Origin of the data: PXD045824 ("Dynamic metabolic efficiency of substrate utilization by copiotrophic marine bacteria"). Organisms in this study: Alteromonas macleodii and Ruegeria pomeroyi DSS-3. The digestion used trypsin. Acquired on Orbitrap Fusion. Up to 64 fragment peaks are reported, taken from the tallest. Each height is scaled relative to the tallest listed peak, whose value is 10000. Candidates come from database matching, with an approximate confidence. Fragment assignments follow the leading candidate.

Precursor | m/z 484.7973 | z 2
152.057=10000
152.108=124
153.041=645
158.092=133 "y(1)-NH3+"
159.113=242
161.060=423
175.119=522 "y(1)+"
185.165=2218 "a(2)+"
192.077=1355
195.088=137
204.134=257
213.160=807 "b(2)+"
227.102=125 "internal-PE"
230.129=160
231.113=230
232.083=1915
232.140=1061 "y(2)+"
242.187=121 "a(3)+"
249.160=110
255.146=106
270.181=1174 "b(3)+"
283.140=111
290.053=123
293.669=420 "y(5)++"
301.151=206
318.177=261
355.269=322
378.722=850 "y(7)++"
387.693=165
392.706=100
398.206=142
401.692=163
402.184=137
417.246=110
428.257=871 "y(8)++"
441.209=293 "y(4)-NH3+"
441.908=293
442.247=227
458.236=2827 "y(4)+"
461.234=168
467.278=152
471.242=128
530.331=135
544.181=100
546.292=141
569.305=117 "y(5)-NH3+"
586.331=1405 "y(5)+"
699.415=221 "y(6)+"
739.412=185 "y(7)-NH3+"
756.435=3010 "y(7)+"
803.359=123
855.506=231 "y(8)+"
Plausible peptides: {"LVGIKPEGR": "near certain, 99%"}
Mods: none; Formula: C43H77N13O12; Monoisotopic mass: 967.5815 Da; Mass error: -1.5 ppm; Share of listed intensity explained: 47%; Protein's organism: Ruegeria pomeroyi; Residues the ladder does not order: P6-E7